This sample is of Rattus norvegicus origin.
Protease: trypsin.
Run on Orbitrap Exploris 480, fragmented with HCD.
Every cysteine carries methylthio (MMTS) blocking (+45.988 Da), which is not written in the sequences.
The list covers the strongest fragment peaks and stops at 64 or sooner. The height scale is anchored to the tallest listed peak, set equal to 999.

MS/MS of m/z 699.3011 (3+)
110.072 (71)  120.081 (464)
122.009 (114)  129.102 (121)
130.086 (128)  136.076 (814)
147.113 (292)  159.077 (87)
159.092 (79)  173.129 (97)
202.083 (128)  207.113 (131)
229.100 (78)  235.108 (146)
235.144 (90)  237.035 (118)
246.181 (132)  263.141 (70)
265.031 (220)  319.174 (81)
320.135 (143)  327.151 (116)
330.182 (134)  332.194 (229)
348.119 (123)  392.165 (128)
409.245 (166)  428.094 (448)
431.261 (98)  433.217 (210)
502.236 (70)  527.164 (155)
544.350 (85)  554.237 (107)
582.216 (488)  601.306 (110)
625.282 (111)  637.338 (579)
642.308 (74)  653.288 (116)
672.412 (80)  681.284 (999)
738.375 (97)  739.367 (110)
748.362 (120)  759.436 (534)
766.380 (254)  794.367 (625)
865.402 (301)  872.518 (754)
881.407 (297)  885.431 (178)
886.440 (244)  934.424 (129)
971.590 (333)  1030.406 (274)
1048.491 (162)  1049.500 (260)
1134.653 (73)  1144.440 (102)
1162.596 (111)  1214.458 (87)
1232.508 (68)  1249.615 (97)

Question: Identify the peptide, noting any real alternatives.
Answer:
1) (pyro)-QAHLCVLASNCDEPMYVK [0.99]

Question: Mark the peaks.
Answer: 110.07 [H immonium]; 129.10 [y1-H2O]; 130.09 [y1-NH3]; 136.08 [Y immonium]; 147.11 [y1]; 159.08 [int. AS]; 202.08 [int. SN]; 229.10 [int. PM]; 235.14 [int. YV-CO]; 246.18 [y2]; 263.14 [int. YV]; 319.17 [y5++]; 320.14 [b3]; 392.17 [int. PMY]; 409.25 [y3]; 433.22 [b4]; 582.22 [b5]; 637.34 [y5]; 653.29 [a6]; 681.28 [b6]; 748.36 [y6-H2O]; 766.38 [y6]; 794.37 [b7]; 865.40 [b8]; 881.41 [y7]; 934.42 [b9-H2O]; 1030.41 [y8]; 1144.44 [y9]; 1214.46 [y10-NH3]
Probably mixed in: DCYVLSQLVGQK/2 at m/z 699.84, with 265.03 [b2]; 332.19 [y3]; 428.09 [b3]; 431.26 [y4]; 527.16 [b4]; 759.44 [y7]; 872.52 [y8]; 971.59 [y9]; 1134.65 [y10]